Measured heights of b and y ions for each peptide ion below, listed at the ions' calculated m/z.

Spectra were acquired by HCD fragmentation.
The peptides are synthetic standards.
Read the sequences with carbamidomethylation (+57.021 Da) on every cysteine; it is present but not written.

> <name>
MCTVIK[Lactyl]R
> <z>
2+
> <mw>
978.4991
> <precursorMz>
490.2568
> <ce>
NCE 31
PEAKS
1. MZ:175.119 h:26 assignment:y1
2. MZ:294.197 h:3 assignment:y4²⁺
3. MZ:344.721 h:1 assignment:y5²⁺
4. MZ:375.235 h:10 assignment:y2
5. MZ:424.737 h:1 assignment:y6²⁺
6. MZ:488.319 h:34 assignment:y3
7. MZ:587.388 h:33 assignment:y4
8. MZ:688.435 h:100 assignment:y5
9. MZ:805.395 h:1 assignment:b6

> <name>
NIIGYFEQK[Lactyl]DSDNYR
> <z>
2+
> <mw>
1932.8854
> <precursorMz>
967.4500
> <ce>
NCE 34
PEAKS
1. MZ:175.119 h:34 assignment:y1
2. MZ:228.134 h:100 assignment:b2
3. MZ:338.182 h:14 assignment:y2
4. MZ:341.218 h:22 assignment:b3
5. MZ:398.240 h:13 assignment:b4
6. MZ:452.225 h:48 assignment:y3
7. MZ:567.252 h:10 assignment:y4
8. MZ:654.284 h:52 assignment:y5
9. MZ:769.311 h:33 assignment:y6
10. MZ:969.427 h:26 assignment:y7
11. MZ:1097.486 h:25 assignment:y8
12. MZ:1226.528 h:32 assignment:y9
13. MZ:1373.597 h:26 assignment:y10
14. MZ:1593.682 h:29 assignment:y12
15. MZ:1596.718 h:19 assignment:b13
16. MZ:1706.766 h:6 assignment:y13

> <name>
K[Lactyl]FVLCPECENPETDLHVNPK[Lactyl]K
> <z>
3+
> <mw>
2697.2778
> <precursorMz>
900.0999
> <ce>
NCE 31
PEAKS
1. MZ:147.113 h:14 assignment:y1
2. MZ:347.229 h:7 assignment:y2
3. MZ:348.192 h:69 assignment:b2
4. MZ:397.730 h:1 assignment:y6²⁺
5. MZ:444.282 h:49 assignment:y3
6. MZ:447.260 h:100 assignment:b3
7. MZ:454.272 h:3 assignment:y7²⁺
8. MZ:473.739 h:2 assignment:b7²⁺
9. MZ:511.785 h:1 assignment:y8²⁺
10. MZ:558.325 h:19 assignment:y4
11. MZ:560.344 h:11 assignment:b4
12. MZ:562.309 h:2 assignment:y9²⁺
13. MZ:626.830 h:4 assignment:y10²⁺
14. MZ:657.393 h:11 assignment:y5
15. MZ:675.357 h:16 assignment:y11²⁺
16. MZ:732.378 h:8 assignment:y12²⁺
17. MZ:794.452 h:7 assignment:y6
18. MZ:838.868 h:1 assignment:b13²⁺
19. MZ:876.915 h:1 assignment:y14²⁺
20. MZ:907.536 h:14 assignment:y7
21. MZ:1021.453 h:2 assignment:b16²⁺
22. MZ:1022.563 h:10 assignment:y8
23. MZ:1106.501 h:4 assignment:b8
24. MZ:1123.611 h:2 assignment:y9
25. MZ:1126.520 h:2 assignment:y18²⁺
26. MZ:1128.009 h:15 assignment:b18²⁺
27. MZ:1252.653 h:8 assignment:y10
28. MZ:1349.706 h:33 assignment:y11
29. MZ:1463.749 h:3 assignment:y12
30. MZ:1592.792 h:1 assignment:y13

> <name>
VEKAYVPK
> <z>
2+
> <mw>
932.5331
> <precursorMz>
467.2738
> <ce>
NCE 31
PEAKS
1. MZ:147.113 h:94 assignment:y1
2. MZ:229.118 h:9 assignment:b2
3. MZ:244.166 h:100 assignment:y2
4. MZ:343.234 h:4 assignment:y3
5. MZ:345.695 h:1 assignment:b6²⁺
6. MZ:357.213 h:4 assignment:b3
7. MZ:394.221 h:3 assignment:b7²⁺
8. MZ:428.250 h:17 assignment:b4
9. MZ:591.314 h:56 assignment:b5
10. MZ:690.382 h:26 assignment:b6
11. MZ:787.435 h:10 assignment:b7

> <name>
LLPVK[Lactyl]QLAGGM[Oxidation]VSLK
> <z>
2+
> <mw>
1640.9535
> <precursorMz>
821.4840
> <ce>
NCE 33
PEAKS
1. MZ:147.113 h:45 assignment:y1
2. MZ:227.175 h:32 assignment:b2
3. MZ:347.229 h:29 assignment:y3
4. MZ:593.333 h:35 assignment:y5
5. MZ:610.339 h:24 assignment:y11²⁺
6. MZ:707.376 h:63 assignment:y7
7. MZ:708.400 h:100 assignment:y13²⁺
8. MZ:778.413 h:54 assignment:y8
9. MZ:891.497 h:41 assignment:y9
10. MZ:1019.555 h:43 assignment:y10
11. MZ:1219.672 h:49 assignment:y11
12. MZ:1415.793 h:26 assignment:y13

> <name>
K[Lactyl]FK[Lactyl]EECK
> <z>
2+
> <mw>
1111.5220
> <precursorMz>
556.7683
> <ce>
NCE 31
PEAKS
1. MZ:147.113 h:63 assignment:y1
2. MZ:307.143 h:6 assignment:y2
3. MZ:348.192 h:34 assignment:b2
4. MZ:383.176 h:4 assignment:y5²⁺
5. MZ:548.308 h:100 assignment:b3
6. MZ:677.350 h:32 assignment:b4
7. MZ:806.393 h:14 assignment:b5
8. MZ:912.413 h:10 assignment:y6

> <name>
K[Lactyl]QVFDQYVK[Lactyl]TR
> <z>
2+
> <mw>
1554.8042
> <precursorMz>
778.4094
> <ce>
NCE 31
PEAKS
1. MZ:175.119 h:27 assignment:y1
2. MZ:276.167 h:17 assignment:y2
3. MZ:329.182 h:100 assignment:b2
4. MZ:428.250 h:53 assignment:b3
5. MZ:476.283 h:28 assignment:y3
6. MZ:564.788 h:1 assignment:y8²⁺
7. MZ:575.351 h:22 assignment:y4
8. MZ:678.351 h:1 assignment:y10²⁺
9. MZ:690.346 h:3 assignment:b5
10. MZ:691.354 h:1 assignment:b10²⁺
11. MZ:738.414 h:26 assignment:y5
12. MZ:818.404 h:1 assignment:b6
13. MZ:866.473 h:33 assignment:y6
14. MZ:981.500 h:36 assignment:y7
15. MZ:1128.568 h:63 assignment:y8
16. MZ:1227.637 h:68 assignment:y9
17. MZ:1355.695 h:5 assignment:y10

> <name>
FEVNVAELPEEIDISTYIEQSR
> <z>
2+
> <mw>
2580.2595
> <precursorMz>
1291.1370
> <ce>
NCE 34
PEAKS
1. MZ:175.119 h:7 assignment:y1
2. MZ:262.151 h:5 assignment:y2
3. MZ:277.118 h:41 assignment:b2
4. MZ:376.187 h:15 assignment:b3
5. MZ:390.210 h:17 assignment:y3
6. MZ:490.230 h:19 assignment:b4
7. MZ:519.252 h:12 assignment:y4
8. MZ:589.298 h:12 assignment:b5
9. MZ:632.336 h:8 assignment:y5
10. MZ:660.335 h:4 assignment:b6
11. MZ:789.378 h:6 assignment:b7
12. MZ:795.400 h:7 assignment:y6
13. MZ:840.410 h:1 assignment:y14²⁺
14. MZ:896.447 h:8 assignment:y7
15. MZ:902.462 h:3 assignment:b8
16. MZ:983.479 h:23 assignment:y8
17. MZ:1096.563 h:41 assignment:y9
18. MZ:1211.590 h:16 assignment:y10
19. MZ:1324.674 h:14 assignment:y11
20. MZ:1453.717 h:9 assignment:y12
21. MZ:1582.760 h:5 assignment:y13
22. MZ:1679.812 h:100 assignment:y14
23. MZ:1792.896 h:17 assignment:y15
24. MZ:1921.939 h:7 assignment:y16
25. MZ:1992.976 h:8 assignment:y17

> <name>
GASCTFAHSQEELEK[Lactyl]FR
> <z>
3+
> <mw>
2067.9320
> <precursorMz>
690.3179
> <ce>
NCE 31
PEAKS
1. MZ:129.066 h:95 assignment:b2
2. MZ:175.119 h:100 assignment:y1
3. MZ:216.098 h:21 assignment:b3
4. MZ:322.187 h:23 assignment:y2
5. MZ:416.674 h:4 assignment:b8²⁺
6. MZ:522.303 h:33 assignment:y3
7. MZ:624.245 h:4 assignment:b6
8. MZ:651.346 h:33 assignment:y4
9. MZ:687.836 h:75 assignment:y10²⁺
10. MZ:723.355 h:16 assignment:y11²⁺
11. MZ:764.430 h:31 assignment:y5
12. MZ:796.889 h:12 assignment:y12²⁺
13. MZ:847.413 h:47 assignment:y13²⁺
14. MZ:893.473 h:10 assignment:y6
15. MZ:919.373 h:6 assignment:b9
16. MZ:1022.515 h:13 assignment:y7
17. MZ:1237.606 h:72 assignment:y9
18. MZ:1305.516 h:4 assignment:b12
19. MZ:1445.702 h:3 assignment:y11

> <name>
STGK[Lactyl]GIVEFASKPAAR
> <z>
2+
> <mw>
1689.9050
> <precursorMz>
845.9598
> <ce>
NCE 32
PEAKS
1. MZ:175.119 h:100 assignment:y1
2. MZ:246.156 h:35 assignment:y2
3. MZ:317.193 h:21 assignment:y3
4. MZ:414.246 h:26 assignment:y4
5. MZ:424.243 h:10 assignment:y8²⁺
6. MZ:446.225 h:3 assignment:b4
7. MZ:503.246 h:24 assignment:b5
8. MZ:616.330 h:46 assignment:b6
9. MZ:623.351 h:3 assignment:y12²⁺
10. MZ:629.373 h:24 assignment:y6
11. MZ:700.410 h:13 assignment:y7
12. MZ:751.920 h:20 assignment:y14²⁺
13. MZ:802.444 h:59 assignment:y15²⁺
14. MZ:976.521 h:43 assignment:y9
15. MZ:1075.589 h:57 assignment:y10
16. MZ:1149.579 h:7 assignment:b11
17. MZ:1188.674 h:5 assignment:y11
18. MZ:1245.695 h:20 assignment:y12
19. MZ:1277.674 h:3 assignment:b12
20. MZ:1445.811 h:5 assignment:y13
21. MZ:1502.833 h:2 assignment:y14